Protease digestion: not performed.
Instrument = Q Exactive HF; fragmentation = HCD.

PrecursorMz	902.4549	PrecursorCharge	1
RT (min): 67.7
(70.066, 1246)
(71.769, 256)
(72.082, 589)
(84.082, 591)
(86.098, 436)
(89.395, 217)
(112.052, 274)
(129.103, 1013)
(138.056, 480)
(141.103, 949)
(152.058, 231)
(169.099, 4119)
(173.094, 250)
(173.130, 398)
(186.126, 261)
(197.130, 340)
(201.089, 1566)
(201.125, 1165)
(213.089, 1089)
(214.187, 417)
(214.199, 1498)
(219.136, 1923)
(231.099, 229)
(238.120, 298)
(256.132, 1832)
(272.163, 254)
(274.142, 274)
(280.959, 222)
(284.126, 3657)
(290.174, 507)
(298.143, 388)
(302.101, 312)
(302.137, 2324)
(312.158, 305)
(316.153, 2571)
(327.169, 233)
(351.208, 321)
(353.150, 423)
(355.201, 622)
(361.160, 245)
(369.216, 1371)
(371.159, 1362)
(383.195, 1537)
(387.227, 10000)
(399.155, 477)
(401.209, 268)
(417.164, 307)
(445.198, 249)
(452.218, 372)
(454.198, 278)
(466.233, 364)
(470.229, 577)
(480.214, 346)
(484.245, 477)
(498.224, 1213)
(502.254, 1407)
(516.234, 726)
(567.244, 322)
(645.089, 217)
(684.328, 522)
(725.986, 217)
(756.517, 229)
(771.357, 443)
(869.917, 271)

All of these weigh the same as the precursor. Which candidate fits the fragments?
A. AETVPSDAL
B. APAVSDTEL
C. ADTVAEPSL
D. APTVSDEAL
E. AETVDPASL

E = AETVDPASL.

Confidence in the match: 99%
Ion assignments:
387.227 y4
169.099 int(PA)
284.126 int(DPA)
316.153 int(TVD)
302.137 b3
219.136 y2
256.132 int(PAS)
201.089 b2
383.195 b4-H2O
502.254 y5
369.216 y4-H2O
371.159 int(DPAS)
70.066 Imm-P
498.224 b5-H2O
201.125 y2-H2O
213.089 int(DP)
141.103 int(PA-CO)
516.234 b5
72.082 Imm-V
684.328 b7
290.174 y3
484.245 y5-H2O
771.357 b8
86.098 Imm-L/I
298.143 int(TVD-H2O)
312.158 int(VDP)
238.120 int(PAS-H2O)
274.142 a3
401.209 b4
272.163 y3-H2O
173.094 a2
445.198 int(ETVD)
231.099 int(ET)